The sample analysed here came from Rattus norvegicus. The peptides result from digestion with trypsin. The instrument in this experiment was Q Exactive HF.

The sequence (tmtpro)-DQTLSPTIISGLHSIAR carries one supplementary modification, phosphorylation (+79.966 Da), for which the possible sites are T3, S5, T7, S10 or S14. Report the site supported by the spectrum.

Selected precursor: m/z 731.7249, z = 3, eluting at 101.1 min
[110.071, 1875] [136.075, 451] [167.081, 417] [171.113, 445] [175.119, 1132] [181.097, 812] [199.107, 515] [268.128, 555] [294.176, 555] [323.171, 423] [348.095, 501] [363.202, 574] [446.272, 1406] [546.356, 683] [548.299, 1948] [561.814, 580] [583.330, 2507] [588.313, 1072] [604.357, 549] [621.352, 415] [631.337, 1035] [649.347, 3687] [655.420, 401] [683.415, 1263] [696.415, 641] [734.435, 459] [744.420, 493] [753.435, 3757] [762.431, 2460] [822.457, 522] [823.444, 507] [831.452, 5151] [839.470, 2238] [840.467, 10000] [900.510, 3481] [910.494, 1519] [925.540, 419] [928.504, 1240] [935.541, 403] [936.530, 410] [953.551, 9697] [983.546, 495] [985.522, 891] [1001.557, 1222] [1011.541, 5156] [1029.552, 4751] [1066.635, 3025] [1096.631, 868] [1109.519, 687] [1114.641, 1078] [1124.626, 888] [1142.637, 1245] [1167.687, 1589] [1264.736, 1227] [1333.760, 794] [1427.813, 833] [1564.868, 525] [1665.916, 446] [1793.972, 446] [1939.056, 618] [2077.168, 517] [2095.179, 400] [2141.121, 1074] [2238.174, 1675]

S5 bears the modification, and the peptide is (tmtpro)-DQTLS(ph)PTIISGLHSIAR. Placement on S5 fits b3 at 649.347 and b4 at 762.431; placement on T3 does not. Take y11 at 1167.687 and y12 at 1264.736: this evidence fits S5 and not T7. A modification at S5 accounts for y8 at 840.467, y9 at 953.551 and y10 at 1066.635, whereas one at S10 does not.

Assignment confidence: 99%
Labelled peaks: 110.07 is H immonium, 171.11 is internal GL, 175.12 is y1, 181.10 is internal PT-H2O, 199.11 is internal PT, 446.27 is y4, 548.30 is b2, 583.33 is y5, 621.35 is a3, 631.34 is b3-H2O, 649.35 is b3, 696.42 is y6, 734.44 is a4, 744.42 is b4-H2O, 753.44 is y7, 762.43 is b4, 822.46 is y8-H2O, 823.44 is y15++, 831.45 is b5-H3PO4, 840.47 is y8, 928.50 is b6-H3PO4, 935.54 is y9-H2O, 936.53 is y9-NH3, 953.55 is y9, 1029.55 is b7-H3PO4, 1066.64 is y10, 1109.52 is b7-H2O, 1142.64 is b8-H3PO4, 1167.69 is y11, 1264.74 is y12, 1333.76 is y13-H3PO4